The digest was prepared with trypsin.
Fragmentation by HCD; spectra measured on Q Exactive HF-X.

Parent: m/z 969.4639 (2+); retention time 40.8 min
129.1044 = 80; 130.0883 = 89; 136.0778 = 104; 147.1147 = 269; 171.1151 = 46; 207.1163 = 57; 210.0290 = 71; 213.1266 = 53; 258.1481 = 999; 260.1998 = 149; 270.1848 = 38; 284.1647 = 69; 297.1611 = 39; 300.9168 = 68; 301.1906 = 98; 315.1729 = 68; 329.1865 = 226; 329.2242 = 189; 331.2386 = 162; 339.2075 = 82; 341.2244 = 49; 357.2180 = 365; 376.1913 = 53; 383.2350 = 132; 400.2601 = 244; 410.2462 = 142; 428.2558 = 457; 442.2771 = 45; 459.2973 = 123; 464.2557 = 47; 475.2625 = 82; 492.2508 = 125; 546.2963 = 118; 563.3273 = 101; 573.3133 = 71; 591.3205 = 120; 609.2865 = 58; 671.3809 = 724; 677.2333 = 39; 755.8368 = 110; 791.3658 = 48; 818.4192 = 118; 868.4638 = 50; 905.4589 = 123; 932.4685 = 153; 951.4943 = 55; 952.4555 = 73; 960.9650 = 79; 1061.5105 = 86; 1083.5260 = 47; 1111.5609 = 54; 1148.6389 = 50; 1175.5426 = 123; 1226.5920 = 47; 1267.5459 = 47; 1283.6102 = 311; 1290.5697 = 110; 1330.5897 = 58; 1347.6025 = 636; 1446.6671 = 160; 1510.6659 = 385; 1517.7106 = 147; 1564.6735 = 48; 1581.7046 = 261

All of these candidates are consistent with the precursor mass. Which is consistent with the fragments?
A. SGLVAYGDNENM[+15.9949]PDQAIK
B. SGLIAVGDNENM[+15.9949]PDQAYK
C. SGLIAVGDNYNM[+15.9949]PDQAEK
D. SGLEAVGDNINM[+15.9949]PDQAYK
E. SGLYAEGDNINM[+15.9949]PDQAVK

A

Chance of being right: 0.99
Marked peaks:
147.11: y1 +K
260.20: y2 +I
331.24: y3 +A
459.30: y4 +Q
671.38: y6 +PD
818.42: y7 +M[+15.9949]
932.47: y8 +N
1061.51: y9 +E
1175.54: y10 +N
1290.57: y11 +D
1347.60: y12 +G
1510.67: y13 +Y
755.84: y13++
1581.70: y14 +A
258.15: b3 +SGL
357.22: b4 +V
428.26: b5 +A
591.32: b6 +Y
1267.55: b12
129.10: y1-H2O
130.09: y1-NH3
868.46: y8-CH4SO
1283.61: y12-CH4SO
1446.67: y13-CH4SO
1517.71: y14-CH4SO
1564.67: y14-NH3
339.21: b4-H2O
410.25: b5-H2O
573.31: b6-H2O
329.22: a4
400.26: a5
563.33: a6
171.12: internal-GL
270.18: internal-GLV
341.22: internal-GLVA
136.08: imm Y